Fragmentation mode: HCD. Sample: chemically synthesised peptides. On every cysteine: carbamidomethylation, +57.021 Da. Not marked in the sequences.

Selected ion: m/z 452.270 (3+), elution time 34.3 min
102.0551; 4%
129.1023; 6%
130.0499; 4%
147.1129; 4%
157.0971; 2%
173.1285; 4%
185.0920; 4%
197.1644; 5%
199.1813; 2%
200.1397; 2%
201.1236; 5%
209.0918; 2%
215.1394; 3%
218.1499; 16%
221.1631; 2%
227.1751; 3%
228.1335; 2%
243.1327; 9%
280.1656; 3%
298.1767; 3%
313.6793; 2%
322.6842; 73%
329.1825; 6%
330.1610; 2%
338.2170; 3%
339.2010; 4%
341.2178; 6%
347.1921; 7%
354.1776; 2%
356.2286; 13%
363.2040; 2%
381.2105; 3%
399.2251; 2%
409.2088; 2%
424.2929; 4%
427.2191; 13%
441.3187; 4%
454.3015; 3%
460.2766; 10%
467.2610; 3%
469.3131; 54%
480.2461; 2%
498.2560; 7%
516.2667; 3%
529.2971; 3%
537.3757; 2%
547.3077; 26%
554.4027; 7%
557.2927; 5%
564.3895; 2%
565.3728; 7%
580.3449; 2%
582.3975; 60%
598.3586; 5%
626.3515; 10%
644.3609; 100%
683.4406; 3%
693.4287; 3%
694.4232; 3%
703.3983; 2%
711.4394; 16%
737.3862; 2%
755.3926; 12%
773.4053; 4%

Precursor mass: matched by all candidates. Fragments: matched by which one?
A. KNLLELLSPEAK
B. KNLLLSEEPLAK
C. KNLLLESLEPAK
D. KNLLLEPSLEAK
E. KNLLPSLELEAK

D fits best.

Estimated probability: 0.99
Peaks accounted for: E immonium = 102.06, y1-H2O = 129.10, y1 = 147.11, internal-PS-CO = 157.10, internal-PS = 185.09, internal-LL-CO = 199.18, y2-H2O = 200.14, y2-NH3 = 201.12, internal-LE-CO = 215.14, y2 = 218.15, internal-LL = 227.18, internal-NL = 228.13, internal-LE = 243.13, internal-PSL-H2O = 280.17, internal-PSL = 298.18, y6-H2O++ = 313.68, y6++ = 322.68, y3-H2O = 329.18, b3-H2O = 338.22, b3-NH3 = 339.20, internal-NLL = 341.22, y3 = 347.19, b3 = 356.23, internal-LEPS = 427.22, a4 = 441.32, internal-NLLL = 454.30, y4 = 460.28, b4 = 469.31, internal-PSLEA = 498.26, y5-H2O = 529.30, y5 = 547.31, a5 = 554.40, b5-H2O = 564.39, b5-NH3 = 565.37, b5 = 582.40, y6-H2O = 626.35, y6 = 644.36, a6 = 683.44, b6-H2O = 693.43, b6 = 711.44, y7-H2O = 755.39, y7 = 773.41